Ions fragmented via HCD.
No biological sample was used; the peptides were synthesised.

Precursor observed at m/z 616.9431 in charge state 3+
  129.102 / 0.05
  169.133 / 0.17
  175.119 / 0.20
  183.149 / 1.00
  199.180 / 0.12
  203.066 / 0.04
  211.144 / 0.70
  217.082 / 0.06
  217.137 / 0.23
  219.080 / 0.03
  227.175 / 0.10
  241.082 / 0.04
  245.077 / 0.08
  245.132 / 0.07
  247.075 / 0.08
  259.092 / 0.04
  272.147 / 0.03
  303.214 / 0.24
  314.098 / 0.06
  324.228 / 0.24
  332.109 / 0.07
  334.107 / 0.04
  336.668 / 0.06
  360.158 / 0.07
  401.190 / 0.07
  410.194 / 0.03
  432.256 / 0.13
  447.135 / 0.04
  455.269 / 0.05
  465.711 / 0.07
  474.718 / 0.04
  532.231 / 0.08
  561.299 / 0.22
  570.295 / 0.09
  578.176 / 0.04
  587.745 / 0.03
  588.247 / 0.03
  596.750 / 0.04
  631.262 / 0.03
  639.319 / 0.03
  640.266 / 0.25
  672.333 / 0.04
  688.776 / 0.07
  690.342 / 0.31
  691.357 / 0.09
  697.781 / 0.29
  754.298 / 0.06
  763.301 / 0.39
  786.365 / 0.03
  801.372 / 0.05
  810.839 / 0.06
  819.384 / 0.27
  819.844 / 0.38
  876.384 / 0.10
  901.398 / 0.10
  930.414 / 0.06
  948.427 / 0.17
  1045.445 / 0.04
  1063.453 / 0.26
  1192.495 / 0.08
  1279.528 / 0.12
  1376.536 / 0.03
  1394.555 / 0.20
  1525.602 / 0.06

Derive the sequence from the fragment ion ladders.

The precursor ion (m/z 616.9431, charge 3+) has a neutral mass of 1847.807 Da.

In the y series, reading runs from the C-terminus and begins at water plus a proton (19.018):
y1 175.119: +156.101 = R
y2 303.214: +128.095 = K
y3 432.256: +129.042 = E
y4 561.299: +129.043 = E
y5 690.342: +129.043 = E
y6 819.384: +129.042 = E
y7 948.427: +129.043 = E
y8 1063.453: +115.026 = D
y9 1192.495: +129.042 = E
y10 1279.528: +87.033 = S
y11 1394.555: +115.027 = D
y12 1525.602: +131.047 = M
Taking the last y ion from MH+ leaves 323.21 = a stretch that the mass alone does not identify

b ladder, starting at 1.007 for a proton, read from the N-terminus:
b2 211.144: +210.137 = perhaps L/I + P (order unknown)
b3 324.228: +113.084 = L/I
b4 455.269: +131.041 = M
b5 570.295: +115.026 = D
b7 786.365: +216.070 = perhaps D + T, or E + S (order unknown)
b8 901.398: +115.033 = D

Combined: [210.137]LMDSEDEEEEEKR. These steps give only the mass of each gap. Leu and Ile weigh the same, so both are written L.

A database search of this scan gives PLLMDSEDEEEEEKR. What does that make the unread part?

210.137 Da is PL, whose residues add up to 210.137.
Peptide mass: 1847.809 Da (calculated).

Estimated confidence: 0.99
Ion assignments: 175.119 y1+ +R | 303.214 y2+ +K | 432.256 y3+ +E | 561.299 y4+ +E | 690.342 y5+ +E | 819.384 y6+ +E | 410.194 y6++ | 948.427 y7+ +E | 474.718 y7++ | 1063.453 y8+ +D | 532.231 y8++ | 1192.495 y9+ +E | 596.750 y9++ | 1279.528 y10+ +S | 640.266 y10++ | 1394.555 y11+ +D | 697.781 y11++ | 1525.602 y12+ +M | 763.301 y12++ | 819.844 y13++ +L | 876.384 y14++ +L | 211.144 b2+ +PL | 324.228 b3+ +L | 455.269 b4+ +M | 570.295 b5+ +D | 786.365 b7+ +SE | 901.398 b8+ +D | 272.147 y4-H2O++ | 672.333 y5-H2O+ | 336.668 y5-H2O++ | 801.372 y6-H2O+ | 401.190 y6-H2O++ | 930.414 y7-H2O+ | 465.711 y7-H2O++ | 1045.445 y8-H2O+ | 587.745 y9-H2O++ | 631.262 y10-H2O++ | 1376.536 y11-H2O+ | 688.776 y11-H2O++ | 754.298 y12-H2O++ | 810.839 y13-H2O++ | 639.319 b6-H2O+ | 183.149 a2+ | 199.180 LL-CO internal | 203.066 DS internal | 217.082 SE internal | 217.137 LM-CO internal | 219.080 MD-CO internal | 227.175 LL internal | 241.082 EE-H2O internal | 245.077 ED internal | 245.132 LM internal | 247.075 MD internal | 259.092 EE internal | 314.098 DSE-H2O internal | 332.109 DSE internal | 334.107 MDS internal | 360.158 LMD internal | 447.135 DSED internal | 588.247 y9-H2O++ M+1